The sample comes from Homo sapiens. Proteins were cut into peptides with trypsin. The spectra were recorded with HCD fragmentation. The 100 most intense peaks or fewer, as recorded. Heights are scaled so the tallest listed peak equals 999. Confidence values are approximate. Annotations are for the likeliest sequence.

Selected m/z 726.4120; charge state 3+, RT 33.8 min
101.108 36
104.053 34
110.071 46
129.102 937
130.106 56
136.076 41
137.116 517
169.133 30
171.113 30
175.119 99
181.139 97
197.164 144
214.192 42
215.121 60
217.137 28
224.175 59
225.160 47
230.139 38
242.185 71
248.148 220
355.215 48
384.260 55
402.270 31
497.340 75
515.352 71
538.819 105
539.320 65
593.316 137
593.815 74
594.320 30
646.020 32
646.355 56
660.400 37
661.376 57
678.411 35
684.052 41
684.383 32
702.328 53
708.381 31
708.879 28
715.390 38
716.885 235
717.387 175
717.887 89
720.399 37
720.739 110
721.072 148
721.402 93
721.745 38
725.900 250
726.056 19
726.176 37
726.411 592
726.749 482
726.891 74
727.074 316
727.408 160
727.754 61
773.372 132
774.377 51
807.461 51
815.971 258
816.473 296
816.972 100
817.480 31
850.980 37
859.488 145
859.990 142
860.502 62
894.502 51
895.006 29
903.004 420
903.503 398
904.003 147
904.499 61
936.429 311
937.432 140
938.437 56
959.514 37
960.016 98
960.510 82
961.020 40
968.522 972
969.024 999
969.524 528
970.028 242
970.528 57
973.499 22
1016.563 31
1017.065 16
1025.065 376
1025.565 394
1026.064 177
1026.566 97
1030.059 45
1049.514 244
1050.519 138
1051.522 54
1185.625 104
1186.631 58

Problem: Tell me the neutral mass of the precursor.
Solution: It comes to 2176.214 Da, via (m/z − 1.00728) × 3.

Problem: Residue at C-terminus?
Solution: That is arginine (R).

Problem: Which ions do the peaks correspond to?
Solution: a(1)+ 101.108, M immonium 104.053, Y immonium 136.076, y(1)+ 175.119, a(2)+ 214.192, b(2)-H2O+ 224.175, b(2)-NH3+ 225.160, b(2)+ 242.185, b(3)-H2O+ 355.215, y(8)++ 538.819, y(8)++ 13C 539.320, y(16)+++ 646.020, y(16)+++ 13C 646.355, parent-NH3+++ 720.739, parent-NH3+++ 13C 721.072, parent-NH3+++ 13C2 721.402, parent+++ 726.411, parent+++ 13C 726.749, y(13)++ 815.971, y(13)++ 13C 816.473, y(13)++ 13C2 816.972, y(13)++ 13C3 817.480, y(14)-NH3++ 850.980, y(14)++ 859.488, y(14)++ 13C 859.990, y(15)++ 903.004, y(15)++ 13C 903.503, y(15)++ 13C2 904.003, y(15)++ 13C3 904.499, y(16)-H2O++ 959.514, y(16)-NH3++ 960.016, y(16)-NH3++ 13C 960.510, y(16)++ 968.522, y(16)++ 13C 969.024, y(16)++ 13C2 969.524, y(16)++ 13C3 970.028, y(17)++ 1025.065, y(17)++ 13C 1025.565, y(17)++ 13C2 1026.064, y(17)++ 13C3 1026.566

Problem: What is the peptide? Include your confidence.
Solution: KIMSSPLSKELRQKYNVR
Conf.: high, 99%
Alternative assignments: n/a